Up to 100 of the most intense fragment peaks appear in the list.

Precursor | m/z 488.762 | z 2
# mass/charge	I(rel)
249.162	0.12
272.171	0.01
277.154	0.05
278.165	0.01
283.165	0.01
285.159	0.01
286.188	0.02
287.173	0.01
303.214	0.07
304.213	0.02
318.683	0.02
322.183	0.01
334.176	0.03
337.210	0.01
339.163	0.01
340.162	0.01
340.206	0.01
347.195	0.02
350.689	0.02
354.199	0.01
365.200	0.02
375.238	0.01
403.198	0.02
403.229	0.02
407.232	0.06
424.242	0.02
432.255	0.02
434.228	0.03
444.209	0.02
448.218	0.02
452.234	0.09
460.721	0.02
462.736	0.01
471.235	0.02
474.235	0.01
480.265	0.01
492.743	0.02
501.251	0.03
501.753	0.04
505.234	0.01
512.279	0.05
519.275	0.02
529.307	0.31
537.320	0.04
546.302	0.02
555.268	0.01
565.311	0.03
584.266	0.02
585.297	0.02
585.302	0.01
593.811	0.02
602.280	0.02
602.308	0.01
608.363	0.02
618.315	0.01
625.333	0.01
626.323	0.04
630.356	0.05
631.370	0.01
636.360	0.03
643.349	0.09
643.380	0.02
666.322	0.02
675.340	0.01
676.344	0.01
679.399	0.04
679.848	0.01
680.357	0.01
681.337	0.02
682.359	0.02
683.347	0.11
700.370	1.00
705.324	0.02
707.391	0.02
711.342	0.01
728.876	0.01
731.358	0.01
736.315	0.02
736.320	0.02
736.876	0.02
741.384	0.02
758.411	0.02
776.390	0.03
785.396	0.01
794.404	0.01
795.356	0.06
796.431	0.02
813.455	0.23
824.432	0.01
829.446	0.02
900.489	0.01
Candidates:
* YLGNPEKR, 0.85
* YIGNPEKR, 0.15
The I/L forms fit the peaks equally well.
Molecular formula: C43H69N13O13; Share of listed intensity explained: 62%
What each peak is (top candidate):
249.162	a2
277.154	b2
286.188	y2-NH3
303.214	y2
322.183	y5++
334.176	b3
350.689	y6++
407.232	y7++
432.255	y3
448.218	b4
512.279	y4-NH3
529.307	y4
626.323	y5-NH3
643.349	y5
682.359	y6-H2O
683.347	y6-NH3
700.370	y6
796.431	y7-NH3
813.455	y7

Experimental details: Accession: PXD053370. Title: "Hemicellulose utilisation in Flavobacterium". Organism(s): Flavobacterium sp. F52. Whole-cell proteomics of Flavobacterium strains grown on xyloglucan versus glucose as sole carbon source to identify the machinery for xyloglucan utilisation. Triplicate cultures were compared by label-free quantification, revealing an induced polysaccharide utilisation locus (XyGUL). Sample details: strain: DSM2064 (UW101); material: whole cells; medium: minimal A medium with xyloglucan. Proteolysis: trypsin. What were the spectra measured on? Orbitrap Fusion.